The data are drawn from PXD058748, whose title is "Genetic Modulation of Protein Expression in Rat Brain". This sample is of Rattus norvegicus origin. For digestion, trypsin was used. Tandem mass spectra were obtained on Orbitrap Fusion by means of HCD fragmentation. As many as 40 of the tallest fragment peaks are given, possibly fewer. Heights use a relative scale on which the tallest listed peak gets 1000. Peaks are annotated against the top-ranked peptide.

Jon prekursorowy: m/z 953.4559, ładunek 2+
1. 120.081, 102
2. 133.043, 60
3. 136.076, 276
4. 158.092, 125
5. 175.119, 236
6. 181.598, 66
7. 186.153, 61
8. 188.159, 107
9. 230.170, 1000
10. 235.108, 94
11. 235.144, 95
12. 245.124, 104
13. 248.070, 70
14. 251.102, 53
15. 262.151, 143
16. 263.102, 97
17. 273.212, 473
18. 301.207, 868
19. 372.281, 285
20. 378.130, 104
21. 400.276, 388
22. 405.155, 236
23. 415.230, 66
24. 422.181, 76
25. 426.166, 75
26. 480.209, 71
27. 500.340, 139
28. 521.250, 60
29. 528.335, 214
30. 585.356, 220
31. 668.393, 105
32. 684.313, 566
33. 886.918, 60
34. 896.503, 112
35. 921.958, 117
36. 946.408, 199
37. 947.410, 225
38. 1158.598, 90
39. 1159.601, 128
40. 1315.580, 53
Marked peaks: [(175.12, "y1 +R"), (262.15, "y2 +S"), (422.18, "y3 +C(cam)"), (521.25, "y4 +V"), (684.31, "y5 +Y"), (946.41, "y7 +FD"), (301.21, "b1 +(tmt)-A"), (400.28, "b2 +V"), (528.34, "b3 +Q"), (585.36, "b4 +G"), (158.09, "y1-NH3"), (245.12, "y2-NH3"), (405.16, "y3-NH3"), (668.39, "b5-CH4SO"), (896.50, "b7-CH4SO"), (1158.60, "b9-CH4SO"), (273.21, "a1"), (372.28, "a2"), (500.34, "a3"), (235.11, "int DF-CO"), (248.07, "int C(cam)S"), (263.10, "int DF"), (378.13, "int DFD"), (426.17, "int FDY"), (120.08, "Imm-F"), (133.04, "Imm-C(cam)"), (136.08, "Imm-Y"), (230.17, "intact tag"), (947.41, "y7 13C"), (1159.60, "b9-CH4SO 13C")]
Top hit: (tmt)-AVQGM(ox)LDFDYVC(cam)SR [99%]
PTMs: a TMT 6/10/11-plex tag on the N-terminus, oxidation on M5 and carbamidomethylation on C12; Molecular formula: C79[13C]4H129N20[15N]O26S2; Calculated monoisotopic mass: 1904.8964 Da; Share of listed intensity explained: 90%; Bonds covered: 10 of 13; From protein: ATP-citrate synthase (Acly, P16638); Position in protein: 507-520; Organism: Rattus norvegicus; Order not fixed by the main ion series: M5-D7, F8-D9